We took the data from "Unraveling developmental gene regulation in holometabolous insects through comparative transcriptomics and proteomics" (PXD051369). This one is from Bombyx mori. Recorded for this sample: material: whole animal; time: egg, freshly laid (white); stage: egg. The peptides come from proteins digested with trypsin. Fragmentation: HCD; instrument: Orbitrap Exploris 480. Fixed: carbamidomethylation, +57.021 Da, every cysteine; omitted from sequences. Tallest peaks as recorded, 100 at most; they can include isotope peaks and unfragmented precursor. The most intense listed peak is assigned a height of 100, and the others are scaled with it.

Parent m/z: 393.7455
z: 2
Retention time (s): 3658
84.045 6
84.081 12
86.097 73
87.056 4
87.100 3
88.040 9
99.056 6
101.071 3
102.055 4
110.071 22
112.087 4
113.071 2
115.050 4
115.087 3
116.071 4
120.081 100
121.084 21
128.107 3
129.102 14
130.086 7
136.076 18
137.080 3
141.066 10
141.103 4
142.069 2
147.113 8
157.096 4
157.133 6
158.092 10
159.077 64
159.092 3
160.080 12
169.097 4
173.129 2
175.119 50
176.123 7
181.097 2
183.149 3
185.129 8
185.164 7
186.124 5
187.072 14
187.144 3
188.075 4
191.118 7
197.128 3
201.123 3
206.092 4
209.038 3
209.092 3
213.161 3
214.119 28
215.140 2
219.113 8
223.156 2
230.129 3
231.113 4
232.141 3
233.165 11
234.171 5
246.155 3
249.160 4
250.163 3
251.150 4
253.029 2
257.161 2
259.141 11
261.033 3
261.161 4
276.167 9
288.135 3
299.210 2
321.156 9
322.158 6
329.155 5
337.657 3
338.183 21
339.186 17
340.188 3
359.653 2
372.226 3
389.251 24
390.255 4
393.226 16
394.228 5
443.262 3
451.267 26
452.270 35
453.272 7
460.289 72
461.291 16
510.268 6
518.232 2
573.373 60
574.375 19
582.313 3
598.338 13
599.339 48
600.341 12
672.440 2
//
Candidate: GGVLALTR
Confidence: 99%
Chemical formula: C34H63N11O10
Theoretical neutral mass: 785.4759 Da
Backbone bonds with an ion: 6 of 7
Protein match: Major facilitator superfamily (MFS) profile domain-containing protein (A0A8R2GD17)
Residues: 282-289
Taxon: Bombyx mori
Precursor neutral mass: 785.476 Da
Order not shown by the fragments: none
Annotation:
| m/z | ion |
|---|---|
| 86.097 | immonium L/I |
| 87.056 | a2 |
| 87.100 | immonium L/I 13C |
| 112.087 | immonium R-NH3 |
| 115.050 | b2 |
| 158.092 | y1-NH3 |
| 175.119 | y1 |
| 176.123 | y1 13C |
| 186.124 | a3 |
| 214.119 | b3 |
| 259.141 | y2-NH3 |
| 276.167 | y2 |
| 372.226 | y3-NH3 |
| 389.251 | y3 |
| 390.255 | y3 13C |
| 443.262 | y4-NH3 |
| 460.289 | y4 |
| 461.291 | y4 13C |
| 573.373 | y5 |
| 574.375 | y5 13C |
| 672.440 | y6 |